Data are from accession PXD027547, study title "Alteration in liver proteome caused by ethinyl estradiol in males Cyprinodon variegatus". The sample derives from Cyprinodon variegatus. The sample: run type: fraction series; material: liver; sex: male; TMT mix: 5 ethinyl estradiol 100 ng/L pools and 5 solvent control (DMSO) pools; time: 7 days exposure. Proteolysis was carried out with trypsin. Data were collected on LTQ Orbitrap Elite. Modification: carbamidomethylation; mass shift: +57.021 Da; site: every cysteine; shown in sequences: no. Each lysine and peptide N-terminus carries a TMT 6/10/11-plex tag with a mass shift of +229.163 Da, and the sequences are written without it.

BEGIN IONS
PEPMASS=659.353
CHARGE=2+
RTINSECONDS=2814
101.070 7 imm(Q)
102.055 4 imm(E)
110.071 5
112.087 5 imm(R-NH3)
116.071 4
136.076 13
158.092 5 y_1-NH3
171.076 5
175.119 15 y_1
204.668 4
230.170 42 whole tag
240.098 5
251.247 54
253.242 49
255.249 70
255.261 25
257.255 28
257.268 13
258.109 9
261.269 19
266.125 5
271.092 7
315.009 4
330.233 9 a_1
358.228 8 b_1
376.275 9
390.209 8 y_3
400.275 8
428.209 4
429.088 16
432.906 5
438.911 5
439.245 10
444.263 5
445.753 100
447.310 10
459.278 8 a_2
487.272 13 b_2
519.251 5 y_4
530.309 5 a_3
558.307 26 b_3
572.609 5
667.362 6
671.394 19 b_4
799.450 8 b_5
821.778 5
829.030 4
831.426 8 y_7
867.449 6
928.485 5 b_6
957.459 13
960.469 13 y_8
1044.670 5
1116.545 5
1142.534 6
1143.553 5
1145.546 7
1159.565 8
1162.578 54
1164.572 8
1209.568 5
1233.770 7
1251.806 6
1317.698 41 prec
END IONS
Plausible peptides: {"QEALQEQSR": 0.99}
Precursor neutral mass: 1316.691 Da